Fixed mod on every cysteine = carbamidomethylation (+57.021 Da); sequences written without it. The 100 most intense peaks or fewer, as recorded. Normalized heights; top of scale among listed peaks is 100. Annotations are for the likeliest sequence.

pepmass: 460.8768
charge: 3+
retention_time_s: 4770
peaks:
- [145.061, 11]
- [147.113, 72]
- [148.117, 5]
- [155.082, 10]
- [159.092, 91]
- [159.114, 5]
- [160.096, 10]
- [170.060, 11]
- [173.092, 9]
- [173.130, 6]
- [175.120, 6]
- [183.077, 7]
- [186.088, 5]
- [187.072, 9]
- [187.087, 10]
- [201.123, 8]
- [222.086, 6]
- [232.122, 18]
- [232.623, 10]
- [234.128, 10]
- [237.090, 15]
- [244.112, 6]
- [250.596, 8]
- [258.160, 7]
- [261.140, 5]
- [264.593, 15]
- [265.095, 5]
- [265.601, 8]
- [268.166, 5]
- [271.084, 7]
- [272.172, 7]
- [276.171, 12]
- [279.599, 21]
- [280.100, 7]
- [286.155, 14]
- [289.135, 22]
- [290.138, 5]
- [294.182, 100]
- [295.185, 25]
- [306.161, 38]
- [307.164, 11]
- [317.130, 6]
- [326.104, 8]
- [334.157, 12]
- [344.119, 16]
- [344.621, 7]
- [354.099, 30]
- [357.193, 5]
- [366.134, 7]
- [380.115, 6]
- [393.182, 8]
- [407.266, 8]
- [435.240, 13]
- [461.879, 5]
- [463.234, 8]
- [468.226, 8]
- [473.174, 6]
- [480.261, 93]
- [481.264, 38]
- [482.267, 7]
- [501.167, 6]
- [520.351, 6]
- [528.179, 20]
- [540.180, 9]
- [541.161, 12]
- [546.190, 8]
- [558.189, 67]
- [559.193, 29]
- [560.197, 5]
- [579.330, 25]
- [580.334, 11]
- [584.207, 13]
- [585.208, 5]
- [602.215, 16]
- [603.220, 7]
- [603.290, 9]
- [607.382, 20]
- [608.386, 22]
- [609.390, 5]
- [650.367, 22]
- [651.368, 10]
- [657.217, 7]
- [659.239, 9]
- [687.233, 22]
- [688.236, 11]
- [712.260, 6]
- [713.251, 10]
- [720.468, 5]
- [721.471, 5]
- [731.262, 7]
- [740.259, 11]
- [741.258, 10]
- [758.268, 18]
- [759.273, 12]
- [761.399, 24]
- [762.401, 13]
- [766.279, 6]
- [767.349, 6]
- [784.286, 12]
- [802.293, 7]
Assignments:
m/z 147.113: y1
m/z 294.182: y2
m/z 480.261: y3
m/z 579.330: y4
m/z 650.367: y5
m/z 145.061: b2
m/z 731.262: b7
m/z 802.293: b8
m/z 276.171: y2-H2O
m/z 463.234: y3-NH3
m/z 232.122: y3-NH3(2+)
m/z 393.182: y6-H2O(2+)
m/z 713.251: b7-H2O
m/z 784.286: b8-H2O
m/z 357.193: AVW internal
m/z 159.092: imm W
m/z 148.117: y1 13C
m/z 160.096: imm W 13C
m/z 232.623: y3-NH3(2+) 13C
m/z 295.185: y2 13C
m/z 481.264: y3 13C
m/z 482.267: y3 13C2
m/z 580.334: y4 13C
m/z 651.368: y5 13C
Suggested sequence: SGTQFGEAVWFK + an aluminium ion in place of three protons (+23.958 Da) (site open) 90%
Precursor neutral mass: 1379.609 Da

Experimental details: Species of origin: Chlamydomonas reinhardtii. Mildly lysed cells crosslinked with DMTMM, thylakoids purified and separated by BN-PAGE; LHL4 bands excised, re-crosslinked, in-gel digested; 180 min LC gradient, Orbitrap Exploris 480, stepped HCD, charge 3-8. Peptides were generated by digestion with trypsin. The instrument used was Orbitrap Exploris 480.